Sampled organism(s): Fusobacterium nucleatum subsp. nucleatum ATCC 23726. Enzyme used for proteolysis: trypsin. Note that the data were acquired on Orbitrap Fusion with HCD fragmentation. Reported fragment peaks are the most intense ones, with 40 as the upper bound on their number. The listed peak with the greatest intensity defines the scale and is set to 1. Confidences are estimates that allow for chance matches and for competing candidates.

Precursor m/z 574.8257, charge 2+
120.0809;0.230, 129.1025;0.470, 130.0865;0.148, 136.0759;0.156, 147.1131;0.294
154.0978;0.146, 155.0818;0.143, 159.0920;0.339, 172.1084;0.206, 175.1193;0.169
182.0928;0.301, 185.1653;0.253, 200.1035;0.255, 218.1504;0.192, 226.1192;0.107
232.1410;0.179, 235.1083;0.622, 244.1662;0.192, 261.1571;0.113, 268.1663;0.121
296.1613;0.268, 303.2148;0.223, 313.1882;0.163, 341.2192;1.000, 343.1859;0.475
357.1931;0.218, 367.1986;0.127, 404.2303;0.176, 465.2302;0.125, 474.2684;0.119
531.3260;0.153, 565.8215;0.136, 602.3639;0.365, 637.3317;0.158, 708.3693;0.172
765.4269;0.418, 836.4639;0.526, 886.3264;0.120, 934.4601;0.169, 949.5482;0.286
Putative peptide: QAIAYAIDRK (very high)
PTMs: none | Molecular formula: C51H85N15O15 | Calculated mass: 1147.6350 Da | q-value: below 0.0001 | Protein: ABC transporter, substrate-binding protein, family 5 (HMPREF0397_0770, D5RC35)
Ions assigned:
  147.1131 y1
  303.2148 y2
  531.3260 y4
  602.3639 y5
  765.4269 y6
  836.4639 y7
  949.5482 y8
  200.1035 b2
  313.1882 b3
  129.1025 y1-H2O
  130.0865 y1-NH3
  182.0928 b2-H2O
  296.1613 b3-NH3
  367.1986 b4-NH3
  172.1084 a2
  565.8215 prec-H2O^2
  235.1083 int AY
  136.0759 Imm-Y